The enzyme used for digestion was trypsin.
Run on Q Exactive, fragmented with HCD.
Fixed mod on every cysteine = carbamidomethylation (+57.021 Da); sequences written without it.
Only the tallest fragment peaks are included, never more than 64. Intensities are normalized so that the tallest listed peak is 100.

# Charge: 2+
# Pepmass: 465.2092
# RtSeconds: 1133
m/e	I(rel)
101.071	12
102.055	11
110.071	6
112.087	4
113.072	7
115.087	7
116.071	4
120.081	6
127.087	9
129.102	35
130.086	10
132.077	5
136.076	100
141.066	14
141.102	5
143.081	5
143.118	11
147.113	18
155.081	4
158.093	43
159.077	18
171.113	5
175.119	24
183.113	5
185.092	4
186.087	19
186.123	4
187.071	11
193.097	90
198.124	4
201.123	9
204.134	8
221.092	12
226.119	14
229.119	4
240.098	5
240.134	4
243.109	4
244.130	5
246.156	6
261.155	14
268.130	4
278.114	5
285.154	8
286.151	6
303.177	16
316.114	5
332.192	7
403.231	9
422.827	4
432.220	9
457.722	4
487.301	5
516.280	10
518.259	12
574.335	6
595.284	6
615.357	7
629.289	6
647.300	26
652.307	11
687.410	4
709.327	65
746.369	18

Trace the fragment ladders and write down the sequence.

The precursor ion (m/z 465.2092, charge 2+) has a neutral mass of 928.404 Da.

y ions, from the C-terminus, starting at water plus a proton (19.018):
y1 175.119: +156.101 = R
y2 303.177: +128.058 = Q
y3 432.220: +129.043 = E
y4 595.284: +163.064 = Y
y5 652.307: +57.023 = G
y6 709.327: +57.020 = G
Gap from the last y ion to MH+: 220.08 = a gap (could be G + Y, in either order)

The b series is read from the N-terminus and starts from a proton (1.007):
b2 221.092: +220.085 = a gap (could be G + Y, in either order)
b3 278.114: +57.022 = G

These singly charged ions give only part of the sequence: <220.085>GGYEQR.

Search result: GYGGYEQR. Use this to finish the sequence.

220.085 Da is GY, whose residues add up to 220.085.
Its calculated mass is 928.404 Da, and the precursor gives 928.404.

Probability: 99%
Fragment matches:
- 136.076: imm. Y
- 193.097: a2
- 709.327: y6
- 158.093: y1-NH3
- 175.119: y1
- 303.177: y2
- 101.071: imm. Q
- 221.092: b2
- 652.307: y5
- 102.055: imm. E
- 432.220: y3
- 286.151: y2-NH3
- 595.284: y4
- 278.114: b3
- 112.087: imm. R-NH3